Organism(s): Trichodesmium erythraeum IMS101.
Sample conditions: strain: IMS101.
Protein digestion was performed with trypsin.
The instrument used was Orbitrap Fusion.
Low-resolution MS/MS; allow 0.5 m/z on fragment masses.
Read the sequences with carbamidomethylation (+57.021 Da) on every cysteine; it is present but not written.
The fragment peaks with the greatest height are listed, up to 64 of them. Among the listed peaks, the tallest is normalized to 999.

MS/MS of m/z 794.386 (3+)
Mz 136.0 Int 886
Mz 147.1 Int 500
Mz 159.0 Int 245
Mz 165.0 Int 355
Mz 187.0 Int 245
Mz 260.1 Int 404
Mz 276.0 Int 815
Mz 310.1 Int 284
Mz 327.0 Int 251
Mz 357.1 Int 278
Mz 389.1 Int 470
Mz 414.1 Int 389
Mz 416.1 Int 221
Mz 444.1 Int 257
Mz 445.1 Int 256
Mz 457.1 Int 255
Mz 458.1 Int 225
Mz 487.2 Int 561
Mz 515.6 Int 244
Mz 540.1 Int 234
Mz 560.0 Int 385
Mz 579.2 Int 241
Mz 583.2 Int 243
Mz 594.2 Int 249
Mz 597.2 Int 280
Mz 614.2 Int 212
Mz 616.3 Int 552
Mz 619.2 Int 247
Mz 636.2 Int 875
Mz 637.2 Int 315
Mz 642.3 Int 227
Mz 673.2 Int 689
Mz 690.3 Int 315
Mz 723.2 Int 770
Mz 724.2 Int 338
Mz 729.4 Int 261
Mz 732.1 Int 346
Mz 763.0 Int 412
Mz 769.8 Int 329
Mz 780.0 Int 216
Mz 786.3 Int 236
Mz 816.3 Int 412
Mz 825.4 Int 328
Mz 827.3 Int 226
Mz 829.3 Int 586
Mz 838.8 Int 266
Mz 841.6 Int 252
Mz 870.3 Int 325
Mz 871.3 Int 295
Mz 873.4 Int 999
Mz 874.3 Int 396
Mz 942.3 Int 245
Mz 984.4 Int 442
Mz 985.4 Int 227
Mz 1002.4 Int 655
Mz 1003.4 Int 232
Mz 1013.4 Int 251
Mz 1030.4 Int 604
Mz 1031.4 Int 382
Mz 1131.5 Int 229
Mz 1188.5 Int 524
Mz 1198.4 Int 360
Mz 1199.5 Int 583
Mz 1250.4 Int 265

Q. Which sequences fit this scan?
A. KVDHYCLGGYGEEGSLENIIK (confidence 99%)

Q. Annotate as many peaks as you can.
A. 136.0 is imm(Y), 147.1 is y1, 187.0 is y3^2+, 260.1 is y2, 487.2 is y4, 515.6 is b9^2+, 597.2 is b10^2+, 616.3 is y5, 690.3 is b12^2+, 729.4 is y6, 786.3 is b6-17, 816.3 is y7, 827.3 is b15^2+, 870.3 is y16^2+, 873.4 is y8, 874.3 is y8 iso1, 942.3 is y17-18^2+, 1002.4 is y9, 1003.4 is y9 iso1, 1013.4 is b9-17, 1030.4 is b9, 1031.4 is b9 iso1, 1131.5 is y10, 1188.5 is y11, 1250.4 is b11

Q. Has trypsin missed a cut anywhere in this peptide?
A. Yes: after K1 (1 in all).

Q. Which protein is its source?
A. FeMo cofactor biosynthesis protein NifB (Tery_4133, Q10X83), residues 416 to 436 (not unique: other genes encoding it, 1).

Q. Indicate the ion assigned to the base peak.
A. The peak at m/z 873.4 is assigned to y8, which represents the last 8 residues (GSLENIIK), charge 1+.